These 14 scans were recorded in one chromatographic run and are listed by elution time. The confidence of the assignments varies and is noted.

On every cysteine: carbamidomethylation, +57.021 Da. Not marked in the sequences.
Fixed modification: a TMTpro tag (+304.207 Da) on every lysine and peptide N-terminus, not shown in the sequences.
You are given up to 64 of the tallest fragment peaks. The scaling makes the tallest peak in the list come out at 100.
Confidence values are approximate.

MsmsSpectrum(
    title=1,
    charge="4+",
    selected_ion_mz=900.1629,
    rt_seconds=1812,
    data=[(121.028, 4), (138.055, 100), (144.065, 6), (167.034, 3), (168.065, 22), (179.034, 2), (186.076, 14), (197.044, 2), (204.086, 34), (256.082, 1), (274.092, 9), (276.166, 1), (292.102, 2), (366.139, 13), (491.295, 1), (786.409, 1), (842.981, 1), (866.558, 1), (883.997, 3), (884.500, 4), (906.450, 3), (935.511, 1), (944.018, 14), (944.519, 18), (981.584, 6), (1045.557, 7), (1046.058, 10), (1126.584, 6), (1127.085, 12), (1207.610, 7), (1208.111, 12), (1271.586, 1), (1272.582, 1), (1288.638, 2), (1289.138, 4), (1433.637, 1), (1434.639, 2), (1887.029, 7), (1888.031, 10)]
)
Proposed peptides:
  KEDALN(+1913.68)ETR, 0.90
Assignments:
ion	m/z
ox HexNAc fragment	138.055
ox HexNAc fragment	144.065
ox HexNAc-2H2O	168.065
ox HexNAc-H2O	186.076
ox HexNAc	204.086
ox NeuAc-H2O	274.092
y2	276.166
ox NeuAc	292.102
ox HexHexNAc	366.139
b3²⁺	491.295
b2	866.558
Y1²⁺	944.018
Y1²⁺+i	944.519
b3	981.584
Y2²⁺	1045.557
Y2²⁺+i	1046.058
Y3²⁺	1126.584
Y3²⁺+i	1127.085
Y4²⁺	1207.610
Y4²⁺+i	1208.111
Y5²⁺	1288.638
Y5²⁺+i	1289.138
Y1	1887.029
Y1+i	1888.031

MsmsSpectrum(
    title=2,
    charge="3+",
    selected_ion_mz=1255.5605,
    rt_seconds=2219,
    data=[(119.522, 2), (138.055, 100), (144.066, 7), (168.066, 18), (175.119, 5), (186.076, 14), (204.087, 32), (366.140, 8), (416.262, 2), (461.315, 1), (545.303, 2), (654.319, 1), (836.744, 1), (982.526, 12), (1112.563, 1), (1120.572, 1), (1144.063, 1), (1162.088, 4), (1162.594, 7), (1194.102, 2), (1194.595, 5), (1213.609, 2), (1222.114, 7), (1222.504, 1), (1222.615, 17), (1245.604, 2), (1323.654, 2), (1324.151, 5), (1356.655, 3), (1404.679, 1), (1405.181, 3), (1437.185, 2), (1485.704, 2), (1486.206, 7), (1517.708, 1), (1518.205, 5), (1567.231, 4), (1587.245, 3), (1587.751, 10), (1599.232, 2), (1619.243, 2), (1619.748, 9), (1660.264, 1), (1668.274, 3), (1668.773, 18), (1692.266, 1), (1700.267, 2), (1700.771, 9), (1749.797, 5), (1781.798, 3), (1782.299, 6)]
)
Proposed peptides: no reliable match

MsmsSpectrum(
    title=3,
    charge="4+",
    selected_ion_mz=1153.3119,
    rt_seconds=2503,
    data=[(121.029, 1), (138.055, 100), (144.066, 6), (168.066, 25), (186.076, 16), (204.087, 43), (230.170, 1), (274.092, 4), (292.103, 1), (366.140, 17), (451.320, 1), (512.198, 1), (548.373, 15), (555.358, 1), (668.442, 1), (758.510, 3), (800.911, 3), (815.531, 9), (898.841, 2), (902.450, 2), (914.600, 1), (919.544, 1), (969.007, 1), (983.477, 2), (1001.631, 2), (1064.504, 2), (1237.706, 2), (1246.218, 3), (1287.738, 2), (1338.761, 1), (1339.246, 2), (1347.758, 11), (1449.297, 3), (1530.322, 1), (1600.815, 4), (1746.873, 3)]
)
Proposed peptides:
  LHINHNNLTESVGPLPK carrying about 2118 Da of N-glycan of unsettled composition, taking the precursor as the M+1 isotope peak, 0.90
Assignments:
ion	m/z
ox HexNAc fragment	138.055
ox HexNAc fragment	144.066
ox HexNAc-2H2O	168.066
ox HexNAc-H2O	186.076
ox HexNAc	204.087
ox HexHexNAc	366.140
y1	451.320
ox HexHexNAcFuc	512.198
y2	548.373
b2	555.358
b3	668.442
y4	758.510
y5	815.531
Y1³⁺	898.841
y6	914.600
b5	919.544
y7	1001.631
Y0²⁺	1246.218
Y1²⁺	1347.758
Y2²⁺	1449.297
Y3²⁺	1530.322

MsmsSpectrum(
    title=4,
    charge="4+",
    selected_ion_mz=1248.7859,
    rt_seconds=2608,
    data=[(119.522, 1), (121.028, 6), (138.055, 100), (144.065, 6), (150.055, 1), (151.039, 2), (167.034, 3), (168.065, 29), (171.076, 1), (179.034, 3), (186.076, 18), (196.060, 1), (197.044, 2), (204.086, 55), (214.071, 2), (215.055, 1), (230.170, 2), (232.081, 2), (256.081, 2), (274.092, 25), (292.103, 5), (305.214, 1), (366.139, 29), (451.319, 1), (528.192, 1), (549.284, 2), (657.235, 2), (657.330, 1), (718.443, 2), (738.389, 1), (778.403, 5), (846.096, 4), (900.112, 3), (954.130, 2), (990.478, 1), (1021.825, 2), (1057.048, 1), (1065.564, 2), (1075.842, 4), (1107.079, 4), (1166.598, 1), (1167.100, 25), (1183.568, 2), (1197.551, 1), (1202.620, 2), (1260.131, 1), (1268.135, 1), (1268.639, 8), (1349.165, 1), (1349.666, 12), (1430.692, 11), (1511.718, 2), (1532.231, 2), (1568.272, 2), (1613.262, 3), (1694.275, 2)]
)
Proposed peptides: unidentified

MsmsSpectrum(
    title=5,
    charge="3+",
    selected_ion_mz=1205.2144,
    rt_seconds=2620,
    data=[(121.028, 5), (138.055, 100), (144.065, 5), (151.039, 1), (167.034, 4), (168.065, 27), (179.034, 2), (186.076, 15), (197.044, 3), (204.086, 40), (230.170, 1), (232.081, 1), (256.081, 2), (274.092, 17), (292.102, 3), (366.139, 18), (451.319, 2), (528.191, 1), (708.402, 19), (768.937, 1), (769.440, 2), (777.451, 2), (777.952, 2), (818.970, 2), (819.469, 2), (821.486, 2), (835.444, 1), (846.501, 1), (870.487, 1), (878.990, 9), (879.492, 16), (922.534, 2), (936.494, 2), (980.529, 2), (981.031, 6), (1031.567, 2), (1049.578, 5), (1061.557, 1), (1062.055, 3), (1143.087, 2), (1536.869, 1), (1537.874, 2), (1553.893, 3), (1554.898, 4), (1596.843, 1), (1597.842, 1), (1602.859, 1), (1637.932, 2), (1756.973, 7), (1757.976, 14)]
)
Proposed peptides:
  GGNVTLPCK carrying about 2060 Da of N-glycan of unsettled composition, 0.90
Assignments:
ion	m/z
ox HexNAc fragment	138.055
ox HexNAc fragment	144.065
ox HexNAc-2H2O	168.065
ox HexNAc-H2O	186.076
ox HexNAc	204.086
ox NeuAc-H2O	274.092
ox NeuAc	292.102
ox HexHexNAc	366.139
y1	451.319
ox Hex2HexNAc	528.191
y3	708.402
Y0²⁺	777.451
Y0²⁺+i	777.952
y4	821.486
b6	846.501
Y1²⁺	878.990
Y1²⁺+i	879.492
y5	922.534
Y2²⁺	980.529
Y3²⁺	1061.557
Y0	1553.893
Y0+i	1554.898
Y1	1756.973
Y1+i	1757.976

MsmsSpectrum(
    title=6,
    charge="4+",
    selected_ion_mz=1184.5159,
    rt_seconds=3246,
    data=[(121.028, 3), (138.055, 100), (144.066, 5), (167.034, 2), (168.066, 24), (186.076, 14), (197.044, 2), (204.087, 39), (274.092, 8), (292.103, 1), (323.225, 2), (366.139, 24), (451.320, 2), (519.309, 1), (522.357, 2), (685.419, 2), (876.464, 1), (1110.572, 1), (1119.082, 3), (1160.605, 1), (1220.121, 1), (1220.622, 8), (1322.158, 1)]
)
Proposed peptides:
  VDLEDFEN(+2495.87)NTAYAK selected as M+2, 0.90
Assignments:
ion	m/z
ox HexNAc fragment	138.055
ox HexNAc fragment	144.066
ox HexNAc-2H2O	168.066
ox HexNAc-H2O	186.076
ox HexNAc	204.087
ox NeuAc-H2O	274.092
ox NeuAc	292.103
ox HexHexNAc	366.139
y1	451.320
b2	519.309
y2	522.357
y3	685.419
b5	876.464
Y0²⁺	1119.082
Y1²⁺	1220.622
Y2²⁺	1322.158

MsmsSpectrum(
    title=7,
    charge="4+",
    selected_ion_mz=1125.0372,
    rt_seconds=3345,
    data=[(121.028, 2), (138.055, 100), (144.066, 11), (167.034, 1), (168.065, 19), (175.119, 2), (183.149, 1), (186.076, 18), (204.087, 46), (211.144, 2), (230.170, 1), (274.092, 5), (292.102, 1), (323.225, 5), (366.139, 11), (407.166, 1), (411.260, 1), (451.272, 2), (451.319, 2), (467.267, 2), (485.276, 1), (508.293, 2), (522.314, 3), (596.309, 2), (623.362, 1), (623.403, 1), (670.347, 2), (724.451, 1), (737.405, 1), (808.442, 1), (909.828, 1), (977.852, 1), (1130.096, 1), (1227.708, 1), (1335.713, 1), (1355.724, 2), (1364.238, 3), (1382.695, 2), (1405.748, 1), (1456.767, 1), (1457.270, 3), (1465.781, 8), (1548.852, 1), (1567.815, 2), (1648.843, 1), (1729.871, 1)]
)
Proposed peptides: unidentified

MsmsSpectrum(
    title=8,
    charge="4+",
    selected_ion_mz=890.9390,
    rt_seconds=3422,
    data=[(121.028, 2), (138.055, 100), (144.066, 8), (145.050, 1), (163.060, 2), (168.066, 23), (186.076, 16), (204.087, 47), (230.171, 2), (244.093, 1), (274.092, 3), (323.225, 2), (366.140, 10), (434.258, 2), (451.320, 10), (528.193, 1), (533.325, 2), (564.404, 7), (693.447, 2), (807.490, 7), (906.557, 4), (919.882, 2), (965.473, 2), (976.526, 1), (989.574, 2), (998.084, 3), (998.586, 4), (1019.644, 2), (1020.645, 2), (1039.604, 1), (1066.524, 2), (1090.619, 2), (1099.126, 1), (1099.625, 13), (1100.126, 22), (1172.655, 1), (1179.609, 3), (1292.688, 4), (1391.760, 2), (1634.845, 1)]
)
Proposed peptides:
  EVN(+1565.56)DTLLVNELK, 0.90
Assignments:
ion	m/z
ox HexNAc fragment	138.055
ox HexNAc fragment	144.066
ox HexNAc-2H2O	168.066
ox HexNAc-H2O	186.076
ox HexNAc	204.087
int NE	244.093
ox HexHexNAc	366.140
b1	434.258
y1	451.320
ox Hex2HexNAc	528.193
b2	533.325
y2	564.404
y3	693.447
y4	807.490
y5	906.557
b6	976.526
Y0²⁺	998.084
Y0²⁺+i	998.586
y6	1019.644
y6+i	1020.645
Y1²⁺	1099.625
Y1²⁺+i	1100.126
Y1+Fuc²⁺	1172.655

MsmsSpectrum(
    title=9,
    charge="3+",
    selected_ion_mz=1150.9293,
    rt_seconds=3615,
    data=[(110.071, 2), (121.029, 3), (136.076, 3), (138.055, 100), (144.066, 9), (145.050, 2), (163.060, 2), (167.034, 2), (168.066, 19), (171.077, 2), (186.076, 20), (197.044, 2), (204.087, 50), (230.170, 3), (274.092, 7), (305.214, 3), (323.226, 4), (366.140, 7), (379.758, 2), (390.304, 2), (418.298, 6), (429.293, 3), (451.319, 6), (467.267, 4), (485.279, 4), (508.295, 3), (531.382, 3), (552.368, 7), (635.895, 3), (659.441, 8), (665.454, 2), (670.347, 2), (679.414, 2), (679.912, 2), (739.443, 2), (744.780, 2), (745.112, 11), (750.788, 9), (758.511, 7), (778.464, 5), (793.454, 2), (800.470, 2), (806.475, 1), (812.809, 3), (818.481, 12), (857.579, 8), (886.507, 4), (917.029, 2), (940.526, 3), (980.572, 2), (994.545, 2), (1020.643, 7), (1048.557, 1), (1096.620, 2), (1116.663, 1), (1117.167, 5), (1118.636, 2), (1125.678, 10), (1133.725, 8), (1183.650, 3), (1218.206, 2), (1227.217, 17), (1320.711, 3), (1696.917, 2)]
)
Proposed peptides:
  LLQVVYLHSNNITK with an N-glycan of about 1200 Da, composition not settled, 0.90
Assignments:
ion	m/z
Imm-H	110.071
Imm-Y	136.076
ox HexNAc fragment	138.055
ox HexNAc fragment	144.066
ox HexNAc-2H2O	168.066
ox HexNAc-H2O	186.076
ox HexNAc	204.087
intact tag	305.214
ox HexHexNAc	366.140
a1	390.304
b1	418.298
y1	451.319
b2	531.382
y2	552.368
b8²⁺	635.895
b3	659.441
y3	665.454
b9²⁺	679.414
b9²⁺+i	679.912
Y0³⁺	750.788
b4	758.511
b11²⁺	793.454
Y1³⁺	818.481
b5	857.579
y13²⁺	917.029
y6	980.572
b6	1020.643
Y0²⁺	1125.678
b7	1133.725
Y1²⁺	1227.217

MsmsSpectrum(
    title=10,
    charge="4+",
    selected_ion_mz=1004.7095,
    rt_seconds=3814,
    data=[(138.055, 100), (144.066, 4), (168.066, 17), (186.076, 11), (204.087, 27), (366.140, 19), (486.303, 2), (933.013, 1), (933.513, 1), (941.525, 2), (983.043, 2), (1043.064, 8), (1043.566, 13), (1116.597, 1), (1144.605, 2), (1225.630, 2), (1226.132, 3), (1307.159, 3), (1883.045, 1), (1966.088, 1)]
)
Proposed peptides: not identified

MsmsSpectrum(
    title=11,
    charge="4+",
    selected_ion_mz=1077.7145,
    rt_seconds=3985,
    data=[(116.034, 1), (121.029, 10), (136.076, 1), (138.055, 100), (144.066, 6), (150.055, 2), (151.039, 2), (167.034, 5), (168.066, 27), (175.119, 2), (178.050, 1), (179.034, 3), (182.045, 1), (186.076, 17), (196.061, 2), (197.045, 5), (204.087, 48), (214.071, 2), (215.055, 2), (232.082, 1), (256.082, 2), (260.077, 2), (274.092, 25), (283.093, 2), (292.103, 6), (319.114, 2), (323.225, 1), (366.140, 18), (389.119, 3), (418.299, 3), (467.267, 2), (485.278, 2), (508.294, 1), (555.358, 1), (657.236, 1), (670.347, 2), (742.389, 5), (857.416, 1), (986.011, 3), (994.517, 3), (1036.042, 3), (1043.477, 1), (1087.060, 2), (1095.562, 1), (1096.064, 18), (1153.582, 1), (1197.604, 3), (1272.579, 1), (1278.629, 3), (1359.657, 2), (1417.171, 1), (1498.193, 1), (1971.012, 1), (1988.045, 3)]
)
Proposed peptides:
  LAN(+2317.78)LTQGEDQYYLR selected as M+2, 0.90
Assignments:
ion	m/z
Imm-Y	136.076
ox HexNAc fragment	138.055
ox HexNAc fragment	144.066
ox HexNAc-2H2O	168.066
y1	175.119
ox HexNAc-H2O	186.076
ox HexNAc	204.087
ox NeuAc-H2O	274.092
ox NeuAc	292.103
ox HexHexNAc	366.140
b1	418.299
ox HexHexNAcNeuAc	657.236
y5	742.389
y6	857.416
Y0²⁺	994.517
y8	1043.477
Y1²⁺	1096.064
Y2²⁺	1197.604
y10	1272.579
Y3²⁺	1278.629
Y4²⁺	1359.657
Y0	1988.045

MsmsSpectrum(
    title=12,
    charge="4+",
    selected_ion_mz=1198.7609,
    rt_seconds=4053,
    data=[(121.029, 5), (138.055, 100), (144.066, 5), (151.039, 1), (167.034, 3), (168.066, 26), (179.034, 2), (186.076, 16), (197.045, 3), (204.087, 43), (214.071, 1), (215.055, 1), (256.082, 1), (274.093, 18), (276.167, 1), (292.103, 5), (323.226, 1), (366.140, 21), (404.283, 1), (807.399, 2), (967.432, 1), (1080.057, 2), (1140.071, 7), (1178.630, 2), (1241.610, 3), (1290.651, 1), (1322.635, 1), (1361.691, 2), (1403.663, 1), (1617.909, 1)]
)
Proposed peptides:
  VCQDCPLLAPLNDTR plus an N-glycan near 2716 Da; its composition is open, 0.90
Assignments:
ion	m/z
ox HexNAc fragment	138.055
ox HexNAc fragment	144.066
ox HexNAc-2H2O	168.066
ox HexNAc-H2O	186.076
ox HexNAc	204.087
ox NeuAc-H2O	274.093
y2	276.167
ox NeuAc	292.103
ox HexHexNAc	366.140
b1	404.283
b4	807.399
b5	967.432
Y1²⁺	1140.071
Y2²⁺	1241.610
b8	1290.651
Y3²⁺	1322.635
b9	1361.691
Y4²⁺	1403.663

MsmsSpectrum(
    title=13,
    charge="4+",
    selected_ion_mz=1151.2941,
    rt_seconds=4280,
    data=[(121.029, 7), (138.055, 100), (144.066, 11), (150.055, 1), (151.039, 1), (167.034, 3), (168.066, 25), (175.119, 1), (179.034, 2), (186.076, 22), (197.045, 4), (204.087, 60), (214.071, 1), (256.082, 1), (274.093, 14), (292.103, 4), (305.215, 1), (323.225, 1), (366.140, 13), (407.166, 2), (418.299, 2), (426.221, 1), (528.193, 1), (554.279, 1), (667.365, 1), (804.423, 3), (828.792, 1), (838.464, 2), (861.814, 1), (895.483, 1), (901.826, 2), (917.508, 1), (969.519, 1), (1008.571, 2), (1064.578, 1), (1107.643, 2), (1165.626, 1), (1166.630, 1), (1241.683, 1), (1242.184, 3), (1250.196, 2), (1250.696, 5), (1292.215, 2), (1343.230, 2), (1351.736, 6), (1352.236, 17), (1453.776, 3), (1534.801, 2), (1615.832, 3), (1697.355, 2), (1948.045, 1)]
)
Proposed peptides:
  LGSFEGLVNLTFIHLQHNR carrying about 2102 Da of N-glycan of unsettled composition, taking the precursor as the M+1 isotope peak, 0.90
Assignments:
ion	m/z
ox HexNAc fragment	138.055
ox HexNAc fragment	144.066
ox HexNAc-2H2O	168.066
y1	175.119
ox HexNAc-H2O	186.076
ox HexNAc	204.087
intact tag	305.215
ox HexHexNAc	366.140
b1	418.299
y3	426.221
ox Hex2HexNAc	528.193
y4	554.279
y5	667.365
y6	804.423
b5	838.464
b6	895.483
y7	917.508
y16²⁺	969.519
b7	1008.571
y8	1064.578
b8	1107.643
y9	1165.626
y9+i	1166.630
Y0²⁺	1250.196
Y0²⁺+i	1250.696
Y1²⁺	1351.736
Y1²⁺+i	1352.236

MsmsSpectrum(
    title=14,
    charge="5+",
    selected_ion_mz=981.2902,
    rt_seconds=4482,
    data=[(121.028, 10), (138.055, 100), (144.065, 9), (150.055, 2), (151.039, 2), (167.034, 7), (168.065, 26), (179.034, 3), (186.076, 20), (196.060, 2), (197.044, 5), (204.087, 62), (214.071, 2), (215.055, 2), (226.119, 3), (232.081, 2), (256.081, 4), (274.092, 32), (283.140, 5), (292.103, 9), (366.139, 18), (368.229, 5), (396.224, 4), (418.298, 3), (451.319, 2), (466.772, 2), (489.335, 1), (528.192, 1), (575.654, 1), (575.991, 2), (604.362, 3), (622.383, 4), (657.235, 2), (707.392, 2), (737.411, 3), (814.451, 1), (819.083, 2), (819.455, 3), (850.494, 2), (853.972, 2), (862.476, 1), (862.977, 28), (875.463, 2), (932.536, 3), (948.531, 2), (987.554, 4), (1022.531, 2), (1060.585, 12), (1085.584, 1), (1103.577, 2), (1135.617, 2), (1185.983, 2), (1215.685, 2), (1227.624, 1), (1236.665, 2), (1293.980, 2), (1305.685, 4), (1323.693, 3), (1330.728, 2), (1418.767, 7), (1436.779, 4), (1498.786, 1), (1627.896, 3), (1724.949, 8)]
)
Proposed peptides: not identified

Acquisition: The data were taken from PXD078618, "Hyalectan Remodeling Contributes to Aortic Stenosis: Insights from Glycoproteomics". Taxon: Homo sapiens. Guanidine HCl extracts of valve leaflets; reduction, alkylation, trypsin/LysC digestion, C18 cleanup, TMTpro 16plex labelling, HILIC-Z glycopeptide enrichment into 16 fractions; nanoLC C18 on Orbitrap Ascend with HCD-alt-EThcD. Recorded for this sample: material: aortic valve leaflet; extract: guanidine HCl extract, glycopeptide enriched (HILIC-Z); multiplexed groups: control valve, noncalcified and calcified regions of diseased valve, pooled reference. Protease: trypsin. Tandem mass spectra were obtained on Orbitrap Ascend by means of HCD fragmentation.